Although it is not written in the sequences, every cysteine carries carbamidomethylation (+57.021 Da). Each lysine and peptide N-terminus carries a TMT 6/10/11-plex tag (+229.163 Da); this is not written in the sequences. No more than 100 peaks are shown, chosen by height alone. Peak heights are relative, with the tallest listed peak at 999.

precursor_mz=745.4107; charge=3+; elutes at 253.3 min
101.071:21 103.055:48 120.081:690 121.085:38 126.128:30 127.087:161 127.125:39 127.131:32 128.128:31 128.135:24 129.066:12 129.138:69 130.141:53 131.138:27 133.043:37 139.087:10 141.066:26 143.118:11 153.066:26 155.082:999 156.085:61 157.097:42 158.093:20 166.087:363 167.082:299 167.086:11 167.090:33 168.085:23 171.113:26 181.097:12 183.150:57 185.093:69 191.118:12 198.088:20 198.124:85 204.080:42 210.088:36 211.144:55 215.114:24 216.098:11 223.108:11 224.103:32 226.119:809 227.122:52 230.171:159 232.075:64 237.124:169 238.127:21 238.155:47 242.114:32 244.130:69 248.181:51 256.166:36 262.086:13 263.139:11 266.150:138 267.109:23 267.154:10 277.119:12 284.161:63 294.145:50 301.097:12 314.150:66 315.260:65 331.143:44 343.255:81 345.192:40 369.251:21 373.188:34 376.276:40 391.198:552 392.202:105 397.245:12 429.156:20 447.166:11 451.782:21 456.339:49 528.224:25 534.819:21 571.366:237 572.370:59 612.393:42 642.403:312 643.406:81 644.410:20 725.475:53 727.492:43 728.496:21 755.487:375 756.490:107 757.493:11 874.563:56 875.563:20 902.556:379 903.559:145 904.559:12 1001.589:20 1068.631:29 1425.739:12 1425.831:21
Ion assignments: y1 at 166.087; y2 at 237.124; y3 at 294.145; y4 at 391.198; b1 at 343.255; b2 at 456.339; b3 at 571.366; b4 at 642.403; b5 at 755.487; b6 at 902.556; y4-H2O at 373.188; b8-H2O at 1068.631; a1 at 315.260; a5 at 727.492; a6 at 874.563; internal-GA-CO at 101.071; internal-PG-CO at 127.087; internal-GA at 129.066; internal-LG-CO at 143.118; internal-PG at 155.082; internal-PS-CO at 157.097; internal-PS-H2O at 167.082; internal-LG at 171.113; internal-PS at 185.093; internal-GGT-H2O at 198.088; internal-CA-CO at 204.080; internal-GGT at 216.098; internal-PGA at 226.119; internal-CA at 232.075; internal-TC at 262.086; internal-PSV-H2O at 266.150; internal-PSV at 284.161; internal-CAV at 331.143; internal-PSVL at 397.245; immonium F at 120.081; immonium C(cam) at 133.043; whole tag at 230.171; tag reporter at 126.128; tag reporter at 127.125; tag reporter at 127.131; tag reporter at 128.128; tag reporter at 128.135; tag reporter at 129.138; tag reporter at 130.141; tag reporter at 131.138; immonium F 13C at 121.085; internal-PG 13C at 156.085; y1 13C at 167.090; internal-PS-H2O 13C at 168.085; internal-PGA 13C at 227.122; y2 13C at 238.127; internal-PSV-H2O 13C at 267.154; y4 13C at 392.202; b3 13C at 572.370; b4 13C at 643.406; b4 13C2 at 644.410; a5 13C at 728.496; b5 13C at 756.490; b5 13C2 at 757.493; a6 13C at 875.563; b6 13C at 903.559; b6 13C2 at 904.559
Peptide call: IIDALFPSVLGGTCAVPGAF
Conf.: 99%
Modifications: only the fixed ones
Formula: C101[13C]4H165N22[15N]O28S
Precursor error: +3.7 ppm
Matched intensity: 87%
Bond coverage: 10 of 19
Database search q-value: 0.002
Residues the ladder does not order: P7-V16

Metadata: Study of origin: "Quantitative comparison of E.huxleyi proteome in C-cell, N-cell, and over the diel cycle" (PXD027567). The biological source of the sample is Emiliania huxleyi. The peptides result from digestion with trypsin. Peptides were fragmented with HCD and the spectra were recorded on Q Exactive HF.